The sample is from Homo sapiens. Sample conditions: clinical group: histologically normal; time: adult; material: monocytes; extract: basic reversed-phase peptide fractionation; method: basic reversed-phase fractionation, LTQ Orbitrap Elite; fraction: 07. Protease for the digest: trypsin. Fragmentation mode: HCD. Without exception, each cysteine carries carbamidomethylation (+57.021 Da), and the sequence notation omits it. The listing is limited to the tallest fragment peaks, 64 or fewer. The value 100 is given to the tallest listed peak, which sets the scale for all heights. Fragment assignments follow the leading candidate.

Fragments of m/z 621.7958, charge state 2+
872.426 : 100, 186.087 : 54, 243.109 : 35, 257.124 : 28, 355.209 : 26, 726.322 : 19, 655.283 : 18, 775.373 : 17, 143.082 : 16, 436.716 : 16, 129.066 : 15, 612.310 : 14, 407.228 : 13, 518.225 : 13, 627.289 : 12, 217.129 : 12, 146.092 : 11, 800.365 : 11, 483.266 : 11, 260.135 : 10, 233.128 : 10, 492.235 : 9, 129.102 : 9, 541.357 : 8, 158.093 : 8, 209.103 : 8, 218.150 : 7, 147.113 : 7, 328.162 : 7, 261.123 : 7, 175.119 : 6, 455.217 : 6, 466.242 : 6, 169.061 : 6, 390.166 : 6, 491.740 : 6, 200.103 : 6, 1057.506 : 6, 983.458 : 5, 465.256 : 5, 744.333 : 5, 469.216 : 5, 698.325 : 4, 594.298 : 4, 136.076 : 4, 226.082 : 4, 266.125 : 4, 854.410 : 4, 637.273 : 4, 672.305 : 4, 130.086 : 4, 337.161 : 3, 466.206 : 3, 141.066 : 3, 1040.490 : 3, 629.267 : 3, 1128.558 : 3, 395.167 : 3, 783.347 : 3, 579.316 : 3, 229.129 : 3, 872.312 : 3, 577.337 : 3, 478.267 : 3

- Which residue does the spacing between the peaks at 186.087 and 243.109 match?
  They sit 57.022 apart, and that matches glycine (G) (residue mass 57.021).

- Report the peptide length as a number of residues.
  The peptide is 11 residues long.

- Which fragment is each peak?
  872.426: y7 | 186.087: b2 | 243.109: b3 | 257.124: int. AGQ | 355.209: y3 | 726.322: int. PYEQHA | 655.283: int. PYEQH | 775.373: y6 | 436.716: y7^2 | 129.066: int. AG | 612.310: y5 | 518.225: int. QPYE | 483.266: y4 | 233.128: int. PY-CO | 492.235: y8-NH3^2 | 129.102: y1-H2O | 158.093: a2 | 209.103: int. HA | 218.150: y2 | 147.113: y1 | 261.123: int. PY | 466.242: y4-NH3 | 390.166: int. PYE | 491.740: y8-H2O^2 | 1057.506: y9 | 983.458: y8-NH3 | 465.256: y4-H2O | 594.298: y5-H2O | 136.076: immonium Y | 266.125: int. QH | 854.410: y7-H2O | 130.086: y1-NH3 | 337.161: int. QHA | 466.206: int. EQHA | 395.167: int. EQH

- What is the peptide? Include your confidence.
  [+43.0058]-AAGQPYEQHAK
ID confidence: high
Other possibilities: nothing close

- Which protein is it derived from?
  Cyclin-G-associated kinase (GAK, O14976), residues 1279 to 1289.

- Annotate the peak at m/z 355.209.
  m/z: 355.209 | Ion: y3 | Description: the last 3 residues (HAK), charge 1+